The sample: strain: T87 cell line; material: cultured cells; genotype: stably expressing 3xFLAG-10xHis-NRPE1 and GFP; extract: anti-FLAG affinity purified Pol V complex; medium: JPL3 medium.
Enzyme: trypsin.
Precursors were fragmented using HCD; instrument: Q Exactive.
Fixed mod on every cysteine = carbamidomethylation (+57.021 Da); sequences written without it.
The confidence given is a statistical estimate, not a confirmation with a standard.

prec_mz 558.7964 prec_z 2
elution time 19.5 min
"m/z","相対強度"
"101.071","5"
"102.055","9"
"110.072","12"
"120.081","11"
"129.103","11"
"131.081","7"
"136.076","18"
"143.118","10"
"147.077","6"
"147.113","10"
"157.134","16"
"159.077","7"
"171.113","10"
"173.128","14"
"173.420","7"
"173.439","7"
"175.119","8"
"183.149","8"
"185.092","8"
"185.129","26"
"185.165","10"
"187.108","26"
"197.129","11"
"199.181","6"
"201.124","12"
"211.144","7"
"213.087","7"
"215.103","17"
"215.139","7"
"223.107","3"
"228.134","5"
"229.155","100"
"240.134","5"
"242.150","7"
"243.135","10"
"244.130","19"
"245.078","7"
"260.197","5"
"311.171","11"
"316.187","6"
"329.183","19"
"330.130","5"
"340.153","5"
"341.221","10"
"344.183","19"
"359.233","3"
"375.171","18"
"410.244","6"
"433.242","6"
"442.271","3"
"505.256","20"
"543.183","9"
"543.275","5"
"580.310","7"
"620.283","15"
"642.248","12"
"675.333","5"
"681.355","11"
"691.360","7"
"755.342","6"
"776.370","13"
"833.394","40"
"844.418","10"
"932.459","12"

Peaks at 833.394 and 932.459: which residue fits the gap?
The separation is 99.065, consistent with valine (V) at residue mass 99.068.

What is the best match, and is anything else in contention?
LAVGGVDGCLR (0.99)

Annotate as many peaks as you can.
a2 at 157.134, y1 at 175.119, b2 at 185.129, int AVG at 228.134, b4 at 341.221, y4 at 505.256, y5 at 620.283, y7 at 776.370, y8 at 833.394, y9 at 932.459

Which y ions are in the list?
y1, y4, y5, y7, y8 and y9.

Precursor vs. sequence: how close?
The expected m/z is 558.7951, making the error +2.3 ppm.

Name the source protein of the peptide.
SEC12-like protein 1 (PHF1, Q8GYE0), residues 137 to 147 (not unique: other genes encoding it, 1).

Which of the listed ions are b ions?
b2 and b4.